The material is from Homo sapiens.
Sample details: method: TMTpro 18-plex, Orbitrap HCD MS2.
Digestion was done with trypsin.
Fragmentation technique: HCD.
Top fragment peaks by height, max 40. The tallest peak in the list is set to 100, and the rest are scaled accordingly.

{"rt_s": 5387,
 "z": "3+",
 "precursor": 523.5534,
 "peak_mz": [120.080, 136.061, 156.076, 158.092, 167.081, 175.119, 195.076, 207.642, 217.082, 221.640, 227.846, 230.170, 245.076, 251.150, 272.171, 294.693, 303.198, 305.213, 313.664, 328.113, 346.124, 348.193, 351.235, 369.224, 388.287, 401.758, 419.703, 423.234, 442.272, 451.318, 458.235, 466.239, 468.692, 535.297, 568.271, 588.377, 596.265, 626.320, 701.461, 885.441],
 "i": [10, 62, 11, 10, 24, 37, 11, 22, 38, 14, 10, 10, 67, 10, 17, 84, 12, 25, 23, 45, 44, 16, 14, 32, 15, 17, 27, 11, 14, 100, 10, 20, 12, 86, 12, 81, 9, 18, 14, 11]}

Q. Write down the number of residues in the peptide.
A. Peptide length = 10 residues.

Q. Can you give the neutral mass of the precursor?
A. Neutral mass = 3 × (m/z − 1.00728) = 1567.638 Da.

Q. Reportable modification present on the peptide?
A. Yes. Present: a TMTpro tag on the N-terminus, phosphorylation on S3 and phosphorylation on S7.

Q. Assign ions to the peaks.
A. 175.119 y1+ +R, 272.171 y2+ +P, 369.224 y3+ +P, 442.272 b1+ +[+304.2071]-H, 221.640 b1++, 468.692 b5++, 158.092 y1-NH3+, 535.297 y5-H3PO4+, 626.320 b3-H3PO4+, 313.664 b3-H3PO4++, 419.703 b5-H3PO4++, 305.213 cleaved tag

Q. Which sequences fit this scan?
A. [+304.2071]-HDS[+79.9663]PDPS[+79.9663]PPR
Match confidence: 99%

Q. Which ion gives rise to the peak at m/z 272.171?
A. The ion y2+ accounts for m/z 272.171: the last 2 residues (PR), charge 1+.

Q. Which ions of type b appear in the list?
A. b1 and b5.

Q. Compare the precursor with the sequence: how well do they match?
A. The calculated m/z equals 523.5537; accordingly, the error equals -0.7 ppm.

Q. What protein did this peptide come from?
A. BUD13 homolog (BUD13, Q9BRD0), residues 195 to 204.